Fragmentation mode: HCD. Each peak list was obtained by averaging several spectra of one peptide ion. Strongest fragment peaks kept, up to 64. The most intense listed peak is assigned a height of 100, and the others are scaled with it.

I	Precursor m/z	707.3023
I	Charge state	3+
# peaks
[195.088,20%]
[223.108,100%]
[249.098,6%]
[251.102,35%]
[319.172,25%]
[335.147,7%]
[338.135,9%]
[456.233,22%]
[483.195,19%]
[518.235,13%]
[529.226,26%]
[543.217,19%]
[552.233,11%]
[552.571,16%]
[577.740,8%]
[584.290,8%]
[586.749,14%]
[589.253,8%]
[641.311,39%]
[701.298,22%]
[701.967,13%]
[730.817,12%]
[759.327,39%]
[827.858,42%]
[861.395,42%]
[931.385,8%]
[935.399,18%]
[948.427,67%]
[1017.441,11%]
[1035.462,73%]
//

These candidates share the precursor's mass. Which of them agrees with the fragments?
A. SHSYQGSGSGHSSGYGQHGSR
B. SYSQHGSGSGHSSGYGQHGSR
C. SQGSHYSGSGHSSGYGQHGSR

B fits best.

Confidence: 0.99
Fragment annotation:
mz,ion
319.172,y3
456.233,y4
584.290,y5
641.311,y6
861.395,y8
948.427,y9
1035.462,y10
518.235,y10++
730.817,y15++
759.327,y16++
827.858,y17++
935.399,y19++
251.102,b2
338.135,b3
1017.441,y10-H2O
223.108,a2
701.298,parent-H2O+++
195.088,internal HG